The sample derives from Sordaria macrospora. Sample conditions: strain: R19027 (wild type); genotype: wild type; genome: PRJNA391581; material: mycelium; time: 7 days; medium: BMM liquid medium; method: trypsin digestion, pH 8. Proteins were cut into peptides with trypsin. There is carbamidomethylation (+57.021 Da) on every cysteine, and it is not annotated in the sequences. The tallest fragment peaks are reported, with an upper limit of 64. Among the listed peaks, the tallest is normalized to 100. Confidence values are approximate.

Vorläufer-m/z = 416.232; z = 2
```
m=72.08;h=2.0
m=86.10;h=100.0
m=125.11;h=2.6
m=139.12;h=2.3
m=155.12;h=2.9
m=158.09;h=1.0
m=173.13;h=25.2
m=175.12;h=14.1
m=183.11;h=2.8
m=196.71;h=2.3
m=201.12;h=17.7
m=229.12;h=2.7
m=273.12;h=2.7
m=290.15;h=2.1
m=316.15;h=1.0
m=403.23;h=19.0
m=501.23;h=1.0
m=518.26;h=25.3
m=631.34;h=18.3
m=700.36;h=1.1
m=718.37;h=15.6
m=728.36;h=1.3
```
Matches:
#1 LSIDIDR	98%
Modifications: none
Chemical formula: C35H62N10O13
Calculated mass: 830.4498 Da
Share of listed intensity explained: 95%
Explained peaks: 86.10 = Imm-L/I, 158.09 = y1-NH3, 173.13 = a2, 175.12 = y1, 183.11 = b2-H2O, 201.12 = b2, 229.12 = internal ID, 273.12 = y2-NH3, 290.15 = y2, 316.15 = internal SID, 403.23 = y3, 501.23 = y4-NH3, 518.26 = y4, 631.34 = y5, 700.36 = y6-H2O, 718.37 = y6